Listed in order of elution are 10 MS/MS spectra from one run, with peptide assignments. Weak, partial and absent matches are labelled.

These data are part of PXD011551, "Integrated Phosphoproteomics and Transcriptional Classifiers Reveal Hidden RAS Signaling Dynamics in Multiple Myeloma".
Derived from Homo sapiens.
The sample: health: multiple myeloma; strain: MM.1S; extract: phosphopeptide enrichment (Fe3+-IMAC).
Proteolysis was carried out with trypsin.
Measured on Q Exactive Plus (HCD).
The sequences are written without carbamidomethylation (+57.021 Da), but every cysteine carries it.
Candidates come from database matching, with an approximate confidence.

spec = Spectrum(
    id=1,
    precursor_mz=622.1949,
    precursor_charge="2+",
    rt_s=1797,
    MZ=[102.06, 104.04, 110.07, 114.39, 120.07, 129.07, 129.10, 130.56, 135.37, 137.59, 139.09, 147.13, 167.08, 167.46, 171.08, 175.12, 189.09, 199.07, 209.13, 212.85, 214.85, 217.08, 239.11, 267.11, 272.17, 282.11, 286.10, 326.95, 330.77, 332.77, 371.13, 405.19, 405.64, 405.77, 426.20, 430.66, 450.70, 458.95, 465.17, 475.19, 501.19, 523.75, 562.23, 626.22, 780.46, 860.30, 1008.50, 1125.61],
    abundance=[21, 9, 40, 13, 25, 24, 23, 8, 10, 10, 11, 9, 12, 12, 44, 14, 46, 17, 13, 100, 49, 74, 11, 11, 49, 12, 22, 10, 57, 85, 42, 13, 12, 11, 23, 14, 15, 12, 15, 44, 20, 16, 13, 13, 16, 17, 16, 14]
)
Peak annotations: 120.07 [y1 +T]; 501.19 [y4 +HED]; 860.30 [y7 +PDM(ox)]; 430.66 [y7(2+)]; 217.08 [b2 +TD]; 102.06 [y1-H2O]; 465.17 [y8-H3PO4(2+)]; 199.07 [b2-H2O]; 286.10 [b3-H3PO4]; 189.09 [a2]; 626.22 [internal PDM(ox)HE]; 110.07 [imm H]
Top hit: TDS(ph)PDM(ox)HEDT
Estimated probability: 0.80
Lower-ranked matches: T(ph)DSPDM(ox)HEDT - 0.05
The doubt is over which residue is modified.
Neutral mass: 1242.375 Da

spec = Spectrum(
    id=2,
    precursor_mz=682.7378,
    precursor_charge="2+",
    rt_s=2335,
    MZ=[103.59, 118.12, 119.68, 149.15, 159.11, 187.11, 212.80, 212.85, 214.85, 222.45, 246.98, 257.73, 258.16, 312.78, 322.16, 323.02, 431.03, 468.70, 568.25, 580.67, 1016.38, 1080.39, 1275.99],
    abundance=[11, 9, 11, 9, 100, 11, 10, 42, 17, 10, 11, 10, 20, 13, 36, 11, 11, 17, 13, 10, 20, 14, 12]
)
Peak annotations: 322.16 [y2 +M(ox)R]; 187.11 [b2 +SV]; 258.16 [y2-CH4SO]; 1080.39 [y10-H3PO4]; 580.67 [y10-H2O(2+)]; 159.11 [a2]
Top hit: SVGGDS(ph)DTEDM(ox)R
Estimated probability: 0.50
Lower-ranked matches: SVGGDSDT(ph)EDM(ox)R - 0.10
The doubt is over which residue is modified.
Neutral mass: 1363.461 Da

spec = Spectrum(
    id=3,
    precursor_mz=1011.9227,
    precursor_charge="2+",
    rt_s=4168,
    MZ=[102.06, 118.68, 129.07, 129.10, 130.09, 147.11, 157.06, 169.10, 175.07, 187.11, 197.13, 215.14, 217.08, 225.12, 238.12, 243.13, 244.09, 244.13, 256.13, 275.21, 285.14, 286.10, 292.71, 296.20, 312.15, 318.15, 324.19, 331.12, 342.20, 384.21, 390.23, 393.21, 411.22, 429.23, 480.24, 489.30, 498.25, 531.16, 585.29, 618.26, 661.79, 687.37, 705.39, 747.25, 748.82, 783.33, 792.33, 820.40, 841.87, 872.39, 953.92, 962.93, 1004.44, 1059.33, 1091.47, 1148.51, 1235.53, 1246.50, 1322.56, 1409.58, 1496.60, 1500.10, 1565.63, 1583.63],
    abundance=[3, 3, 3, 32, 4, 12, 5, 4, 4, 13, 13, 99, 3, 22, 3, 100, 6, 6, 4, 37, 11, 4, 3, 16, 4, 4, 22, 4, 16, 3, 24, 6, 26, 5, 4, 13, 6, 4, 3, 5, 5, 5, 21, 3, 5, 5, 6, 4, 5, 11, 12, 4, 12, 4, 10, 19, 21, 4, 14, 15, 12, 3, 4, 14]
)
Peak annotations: 147.11 [y1 +K]; 275.21 [y2 +K]; 390.23 [y3 +D]; 489.30 [y4 +V]; 705.39 [y6 +SE]; 820.40 [y7 +D]; 1246.50 [y11]; 243.13 [b2 +EL]; 342.20 [b3 +V]; 429.23 [b4 +S]; 129.10 [y1-H2O]; 130.09 [y1-NH3]; 687.37 [y6-H2O]; 1004.44 [y9-H3PO4]; 1091.47 [y10-H3PO4]; 1148.51 [y11-H3PO4]; 1235.53 [y12-H3PO4]; 618.26 [y12-H3PO4(2+)]; 1322.56 [y13-H3PO4]; 661.79 [y13-H3PO4(2+)]; 1409.58 [y14-H3PO4]; 748.82 [y15-H3PO4(2+)]; 792.33 [y16-H3PO4(2+)]; 841.87 [y17-H3PO4(2+)]; 225.12 [b2-H2O]; 324.19 [b3-H2O]; 411.22 [b4-H2O]; 498.25 [b5-H2O]; 585.29 [b6-H2O]; 102.06 [a1]; 215.14 [a2]; 962.93 [precursor-H3PO4(2+)]; 157.06 [internal SS-H2O]; 169.10 [internal VS-H2O]; 175.07 [internal SS]; 187.11 [internal VS]; 217.08 [internal SE]; 244.13 [internal DK]
Top hit: ELVSSSSSGSDS(ph)DSEVDKK
Estimated probability: 0.60
Lower-ranked matches: ELVSSSSSGS(ph)DSDSEVDKK - 0.40
The doubt is over which residue is modified.
Neutral mass: 2021.831 Da

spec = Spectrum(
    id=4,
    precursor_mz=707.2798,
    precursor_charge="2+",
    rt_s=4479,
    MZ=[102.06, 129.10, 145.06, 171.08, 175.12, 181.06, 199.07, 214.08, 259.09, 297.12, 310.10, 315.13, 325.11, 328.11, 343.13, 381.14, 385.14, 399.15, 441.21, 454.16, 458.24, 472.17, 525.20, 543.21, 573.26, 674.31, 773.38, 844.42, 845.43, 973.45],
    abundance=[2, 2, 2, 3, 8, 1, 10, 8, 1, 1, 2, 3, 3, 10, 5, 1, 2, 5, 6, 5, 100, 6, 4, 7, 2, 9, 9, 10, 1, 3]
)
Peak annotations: 175.12 [y1 +R]; 458.24 [y4 +PGE]; 573.26 [y5 +D]; 674.31 [y6 +T]; 773.38 [y7 +V]; 844.42 [y8 +A]; 973.45 [y9 +E]; 145.06 [b2 +SG]; 441.21 [y4-NH3]; 214.08 [b3-H3PO4]; 343.13 [b4-H3PO4]; 472.17 [b5-H3PO4]; 543.21 [b6-H3PO4]; 259.09 [internal EE]; 399.15 [internal DPGE]; 102.06 [imm E]
Top hit: SGS(ph)EEAVTDPGER
Estimated probability: 0.90
Lower-ranked matches: S(ph)GSEEAVTDPGER - 0.05
The doubt is over which residue is modified.
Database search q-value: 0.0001 | Neutral mass: 1412.545 Da | Residues whose order the peaks leave open: S1-G2, S3-E4, P10-E12

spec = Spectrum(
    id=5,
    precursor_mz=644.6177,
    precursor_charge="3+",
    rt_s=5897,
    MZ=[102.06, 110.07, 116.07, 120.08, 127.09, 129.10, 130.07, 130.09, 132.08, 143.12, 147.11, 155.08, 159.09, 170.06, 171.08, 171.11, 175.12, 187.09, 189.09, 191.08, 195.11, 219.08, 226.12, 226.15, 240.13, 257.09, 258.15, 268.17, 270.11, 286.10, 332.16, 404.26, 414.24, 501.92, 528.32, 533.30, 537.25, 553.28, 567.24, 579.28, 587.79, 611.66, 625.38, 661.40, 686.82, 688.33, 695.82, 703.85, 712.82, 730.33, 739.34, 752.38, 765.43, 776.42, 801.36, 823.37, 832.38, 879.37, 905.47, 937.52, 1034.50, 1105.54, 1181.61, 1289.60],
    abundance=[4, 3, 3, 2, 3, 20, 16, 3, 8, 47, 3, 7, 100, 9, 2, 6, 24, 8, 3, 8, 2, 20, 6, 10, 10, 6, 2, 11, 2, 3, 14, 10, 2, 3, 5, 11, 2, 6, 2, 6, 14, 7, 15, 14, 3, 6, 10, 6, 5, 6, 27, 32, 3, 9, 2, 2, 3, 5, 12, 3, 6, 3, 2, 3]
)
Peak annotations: 175.12 [y1 +R]; 404.26 [y3 +TK]; 533.30 [y4 +E]; 661.40 [y5 +K]; 776.42 [y6 +D]; 905.47 [y7 +E]; 1034.50 [y8 +E]; 1105.54 [y9 +A]; 553.28 [y9(2+)]; 171.11 [b2 +GL]; 879.37 [b15(2+)]; 587.79 [y10-H3PO4(2+)]; 1289.60 [y11-H3PO4]; 695.82 [y12-H3PO4(2+)]; 739.34 [y13-H3PO4(2+)]; 832.38 [y14-H3PO4(2+)]; 143.12 [a2]; 171.08 [internal ST-H2O]; 189.09 [internal ST]; 240.13 [internal KE-H2O]; 258.15 [internal KE]; 102.06 [imm E]; 159.09 [imm W]
Top hit: GLWSTDS(ph)AEEDKETKR
Estimated probability: 0.95
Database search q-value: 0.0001 | Neutral mass: 1930.831 Da | Residues whose order the peaks leave open: G1-L2, W3-S7, T14-K15

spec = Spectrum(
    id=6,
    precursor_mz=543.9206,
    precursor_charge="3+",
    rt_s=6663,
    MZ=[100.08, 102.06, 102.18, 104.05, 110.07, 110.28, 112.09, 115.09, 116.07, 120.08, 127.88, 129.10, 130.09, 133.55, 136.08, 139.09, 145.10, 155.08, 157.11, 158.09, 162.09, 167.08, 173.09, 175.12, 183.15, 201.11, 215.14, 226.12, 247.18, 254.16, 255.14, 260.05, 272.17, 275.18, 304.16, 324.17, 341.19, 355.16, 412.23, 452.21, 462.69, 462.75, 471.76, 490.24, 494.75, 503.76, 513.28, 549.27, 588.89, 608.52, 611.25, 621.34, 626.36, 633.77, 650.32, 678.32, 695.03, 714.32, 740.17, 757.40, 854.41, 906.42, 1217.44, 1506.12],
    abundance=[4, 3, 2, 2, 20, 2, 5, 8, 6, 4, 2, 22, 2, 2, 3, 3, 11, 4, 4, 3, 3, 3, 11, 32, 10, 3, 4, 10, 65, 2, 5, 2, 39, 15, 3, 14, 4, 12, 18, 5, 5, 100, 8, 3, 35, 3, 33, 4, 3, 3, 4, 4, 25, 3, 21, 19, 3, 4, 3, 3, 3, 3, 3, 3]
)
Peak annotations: 175.12 [y1 +R]; 272.17 [y2 +P]; 611.25 [y5 +TAS(ph)]; 324.17 [b3 +VSH]; 549.27 [b5 +PQ]; 678.32 [b6 +E]; 157.11 [y1-H2O]; 158.09 [y1-NH3]; 254.16 [y2-H2O]; 255.14 [y2-NH3]; 341.19 [y3-H3PO4]; 412.23 [y4-H3PO4]; 513.28 [y5-H3PO4]; 626.36 [y6-H3PO4]; 757.40 [y7-H3PO4]; 650.32 [a6]; 355.16 [internal PQE]; 452.21 [internal PQEP]; 102.06 [imm E]; 104.05 [imm M]; 110.07 [imm H]; 112.09 [imm R-NH3]
Top hit: VSHPQEPMLTAS(ph)PR
Estimated probability: 0.99
Neutral mass: 1628.740 Da | Residues whose order the peaks leave open: V1-H3, P4-Q5, P7-L9, T10-S12

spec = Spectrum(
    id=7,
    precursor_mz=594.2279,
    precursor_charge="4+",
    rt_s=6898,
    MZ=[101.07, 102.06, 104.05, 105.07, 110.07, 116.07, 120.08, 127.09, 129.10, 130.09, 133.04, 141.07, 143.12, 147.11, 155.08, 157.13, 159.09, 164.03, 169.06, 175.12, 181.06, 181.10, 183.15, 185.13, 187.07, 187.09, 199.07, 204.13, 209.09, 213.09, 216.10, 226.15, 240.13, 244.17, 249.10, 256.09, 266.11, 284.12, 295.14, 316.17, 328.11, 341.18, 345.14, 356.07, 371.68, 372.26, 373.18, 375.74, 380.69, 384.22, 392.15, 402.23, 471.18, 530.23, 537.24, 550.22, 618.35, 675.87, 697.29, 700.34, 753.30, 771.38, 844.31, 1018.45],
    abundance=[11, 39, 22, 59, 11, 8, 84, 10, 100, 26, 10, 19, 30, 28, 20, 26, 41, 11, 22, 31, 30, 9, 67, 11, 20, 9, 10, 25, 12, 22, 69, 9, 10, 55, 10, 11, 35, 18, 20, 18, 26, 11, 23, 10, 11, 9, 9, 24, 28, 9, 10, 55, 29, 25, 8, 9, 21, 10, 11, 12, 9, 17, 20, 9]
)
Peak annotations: 147.11 [y1 +K]; 244.17 [y2 +P]; 372.26 [y3 +K]; 187.07 [b2 +EG]; 284.12 [b3 +P]; 129.10 [y1-H2O]; 130.09 [y1-NH3]; 226.15 [y2-H2O]; 373.18 [y6-H2O(2+)]; 1018.45 [y9-H3PO4]; 697.29 [y12-H3PO4(2+)]; 169.06 [b2-H2O]; 266.11 [b3-H2O]; 102.06 [a1]; 392.15 [internal FED]; 550.22 [internal PGEEH]; 104.05 [imm M]; 110.07 [imm H]; 120.08 [imm F]
Top hit: EGPGEEHFEDMAS(ph)DEDM(ox)KPK
Estimated probability: 0.75
Lower-ranked matches: EGPGEEHFEDM(ox)AS(ph)DEDMKPK - 0.10
The doubt is over which residue is modified.
Neutral mass: 2372.882 Da

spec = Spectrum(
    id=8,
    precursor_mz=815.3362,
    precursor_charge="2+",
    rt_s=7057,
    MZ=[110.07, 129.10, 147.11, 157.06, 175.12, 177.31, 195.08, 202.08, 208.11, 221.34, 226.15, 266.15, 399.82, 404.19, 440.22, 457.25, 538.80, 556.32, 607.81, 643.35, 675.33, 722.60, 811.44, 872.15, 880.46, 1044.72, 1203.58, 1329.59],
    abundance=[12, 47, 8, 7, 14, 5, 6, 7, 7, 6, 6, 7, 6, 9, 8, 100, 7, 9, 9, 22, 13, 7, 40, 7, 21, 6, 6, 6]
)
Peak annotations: 175.12 [y1 +R]; 457.25 [y4 +PGQ]; 556.32 [y5 +V]; 643.35 [y6 +S]; 811.44 [y8 +PA]; 202.08 [b2 +NS]; 440.22 [y4-NH3]; 880.46 [y9-H3PO4]; 538.80 [y11-H3PO4(2+)]
Top hit: NSSS(ph)PVS(ph)PASVPGQR
Estimated probability: 0.75
Lower-ranked matches: NSS(ph)SPVS(ph)PASVPGQR - 0.20
The doubt is over which residue is modified.
Neutral mass: 1628.658 Da

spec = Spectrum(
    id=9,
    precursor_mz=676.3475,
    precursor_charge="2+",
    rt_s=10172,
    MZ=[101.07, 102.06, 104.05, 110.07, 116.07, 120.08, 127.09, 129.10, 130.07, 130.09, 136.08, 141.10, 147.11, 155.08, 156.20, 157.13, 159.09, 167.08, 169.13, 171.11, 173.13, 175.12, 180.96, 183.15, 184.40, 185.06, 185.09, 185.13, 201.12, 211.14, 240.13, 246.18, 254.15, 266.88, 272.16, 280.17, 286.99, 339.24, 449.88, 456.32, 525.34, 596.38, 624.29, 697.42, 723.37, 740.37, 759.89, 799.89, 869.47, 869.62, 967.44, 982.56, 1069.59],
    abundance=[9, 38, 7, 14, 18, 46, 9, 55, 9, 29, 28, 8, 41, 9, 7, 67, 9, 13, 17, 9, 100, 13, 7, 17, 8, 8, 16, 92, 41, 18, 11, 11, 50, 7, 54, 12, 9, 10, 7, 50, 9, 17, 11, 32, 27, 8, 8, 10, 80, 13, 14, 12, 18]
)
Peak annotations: 147.11 [y1 +K]; 246.18 [y2 +V]; 456.32 [y4 +PL]; 967.44 [y9]; 185.13 [b2 +LA]; 272.16 [b3 +S]; 129.10 [y1-H2O]; 130.09 [y1-NH3]; 525.34 [y5-H3PO4]; 596.38 [y6-H3PO4]; 697.42 [y7-H3PO4]; 869.47 [y9-H3PO4]; 982.56 [y10-H3PO4]; 1069.59 [y11-H3PO4]; 254.15 [b3-H2O]; 157.13 [a2]; 171.11 [internal LG]; 173.13 [internal SL-CO]; 183.15 [internal PL-CO]; 201.12 [internal SL]; 211.14 [internal PL]
Top hit: LASLGDTAS(ph)PLVK
Estimated probability: 0.98
Neutral mass: 1350.680 Da | Residues whose order the peaks leave open: L1-A2, G5-S9, P10-L11

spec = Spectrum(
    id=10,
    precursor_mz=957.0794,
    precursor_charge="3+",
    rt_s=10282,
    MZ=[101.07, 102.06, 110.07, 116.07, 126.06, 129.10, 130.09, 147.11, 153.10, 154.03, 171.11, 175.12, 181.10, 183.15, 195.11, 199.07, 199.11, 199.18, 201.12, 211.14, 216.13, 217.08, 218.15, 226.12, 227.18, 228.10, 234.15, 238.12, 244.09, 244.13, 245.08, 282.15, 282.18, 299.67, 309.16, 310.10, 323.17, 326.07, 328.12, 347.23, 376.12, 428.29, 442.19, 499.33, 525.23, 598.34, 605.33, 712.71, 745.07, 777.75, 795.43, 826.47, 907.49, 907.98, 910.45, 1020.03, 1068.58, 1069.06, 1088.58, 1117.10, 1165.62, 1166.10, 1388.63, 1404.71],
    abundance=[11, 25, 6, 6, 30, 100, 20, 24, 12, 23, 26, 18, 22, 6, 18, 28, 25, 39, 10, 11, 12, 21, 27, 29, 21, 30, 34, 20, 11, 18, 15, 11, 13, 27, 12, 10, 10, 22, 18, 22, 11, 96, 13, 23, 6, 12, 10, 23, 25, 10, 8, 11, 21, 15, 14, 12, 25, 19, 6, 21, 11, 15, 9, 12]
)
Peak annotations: 147.11 [y1 +K]; 234.15 [y2 +S]; 347.23 [y3 +L]; 795.43 [y7]; 910.45 [y8 +D]; 326.07 [b3 +SGT(ph)]; 129.10 [y1-H2O]; 130.09 [y1-NH3]; 216.13 [y2-H2O]; 228.10 [b3-H3PO4]; 101.07 [imm Q]; 102.06 [imm E]
Top hit: SGT(ph)PTQDEMMDKPTSSSVDTM(ox)SLLSK
Estimated probability: 0.25
Lower-ranked matches: S(ph)GTPTQDEMMDKPTSSSVDTM(ox)SLLSK - 0.10; SGTPTQDEMMDKPTSS(ph)SVDTM(ox)SLLSK - 0.05; SGTPTQDEMMDKPTSSS(ph)VDTM(ox)SLLSK - 0.05
The doubt is over which residue is modified.
Neutral mass: 2868.216 Da